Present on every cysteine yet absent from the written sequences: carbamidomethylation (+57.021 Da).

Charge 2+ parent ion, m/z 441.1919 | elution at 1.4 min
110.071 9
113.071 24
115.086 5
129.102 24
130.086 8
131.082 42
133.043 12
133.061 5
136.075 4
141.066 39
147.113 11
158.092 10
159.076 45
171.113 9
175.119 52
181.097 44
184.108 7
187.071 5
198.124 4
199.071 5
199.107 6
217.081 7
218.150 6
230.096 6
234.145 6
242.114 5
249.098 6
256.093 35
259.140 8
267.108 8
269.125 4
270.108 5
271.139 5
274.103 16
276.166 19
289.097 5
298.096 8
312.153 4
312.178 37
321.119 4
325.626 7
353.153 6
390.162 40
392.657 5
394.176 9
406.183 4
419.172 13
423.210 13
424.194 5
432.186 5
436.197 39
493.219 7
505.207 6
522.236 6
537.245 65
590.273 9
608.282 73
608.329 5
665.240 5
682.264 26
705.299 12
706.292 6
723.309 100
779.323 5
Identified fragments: 175.119 y1 +R, 276.166 y2 +T, 436.197 y3 +C, 537.245 y4 +T, 269.125 y4^2, 608.282 y5 +A, 723.309 y6 +D, 159.076 b2 +GT, 274.103 b3 +D, 158.092 y1-NH3, 259.140 y2-NH3, 419.172 y3-NH3, 590.273 y5-H2O, 705.299 y6-H2O, 353.153 y6-H2O^2, 141.066 b2-H2O, 256.093 b3-H2O, 131.082 a2, 432.186 precursor-H2O^2, 187.071 DA internal, 199.071 TD-H2O internal, 217.081 TD internal, 133.043 C(cam) immonium
Matches: {"GTDATCTR": 0.99}
Modifications: only the fixed ones
Molecular formula: C32H56N12O15S
Theoretical neutral mass: 880.3709 Da
Precursor error: -1.9 ppm
Share of listed intensity explained: 60%
Backbone bonds with an ion: 6 of 7
Neutral mass: 880.369 Da

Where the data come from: The proteins underwent trypsin digestion. MS/MS acquired on Q Exactive.